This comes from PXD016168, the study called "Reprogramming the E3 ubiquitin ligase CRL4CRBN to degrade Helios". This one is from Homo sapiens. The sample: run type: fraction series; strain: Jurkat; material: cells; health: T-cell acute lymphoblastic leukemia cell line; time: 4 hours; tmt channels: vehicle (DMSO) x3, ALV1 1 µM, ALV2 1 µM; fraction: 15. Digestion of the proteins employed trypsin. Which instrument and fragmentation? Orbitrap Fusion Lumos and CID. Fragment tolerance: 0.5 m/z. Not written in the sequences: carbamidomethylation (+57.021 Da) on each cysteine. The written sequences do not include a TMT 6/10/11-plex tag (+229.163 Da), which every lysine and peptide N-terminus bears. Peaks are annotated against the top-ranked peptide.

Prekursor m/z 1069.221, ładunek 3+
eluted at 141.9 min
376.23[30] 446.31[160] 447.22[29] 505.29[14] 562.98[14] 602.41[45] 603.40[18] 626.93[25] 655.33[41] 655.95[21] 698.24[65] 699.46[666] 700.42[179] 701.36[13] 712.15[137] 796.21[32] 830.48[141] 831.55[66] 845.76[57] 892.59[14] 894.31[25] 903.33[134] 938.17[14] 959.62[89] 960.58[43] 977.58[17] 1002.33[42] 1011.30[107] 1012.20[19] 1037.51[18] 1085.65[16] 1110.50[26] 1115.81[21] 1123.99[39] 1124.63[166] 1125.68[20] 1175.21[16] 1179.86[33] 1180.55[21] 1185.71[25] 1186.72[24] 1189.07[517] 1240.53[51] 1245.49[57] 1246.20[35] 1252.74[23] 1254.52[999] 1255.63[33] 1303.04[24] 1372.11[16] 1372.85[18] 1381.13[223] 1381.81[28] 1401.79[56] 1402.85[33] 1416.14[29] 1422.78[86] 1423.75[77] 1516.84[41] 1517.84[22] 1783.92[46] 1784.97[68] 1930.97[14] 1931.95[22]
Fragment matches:
ion	m/z
b22++	1254.52
y4+	699.46
b21++	1189.07
y24++	1381.13
y4+ 13C	700.42
b9+	1124.63
b2+	446.31
y5+	830.48
b12++	712.15
b16++	903.33
b18++	1011.30
y6+	959.62
b12+	1422.78
b12+ 13C	1423.75
y5+ 13C	831.55
b15++	845.76
y10+	1401.79
y14+	1783.92
y3+	602.41
y6+ 13C	960.58
b11++	655.33
y11+	1516.84
b20++	1123.99
y10+ 13C	1402.85
b14++	796.21
y1+	376.23
b2+ 13C	447.22
y8+	1185.71
b10++	626.93
b10+	1252.74
y11+ 13C	1517.84
b9+ 13C	1125.68
y3+ 13C	603.40
ID: TDPGTATNHQGLPAVDSEILEMPPEK, 0.99
Modifications: only the fixed ones | Matched intensity: 84% | Bonds covered: 14 of 25 | Precursor neutral mass: 3204.641 Da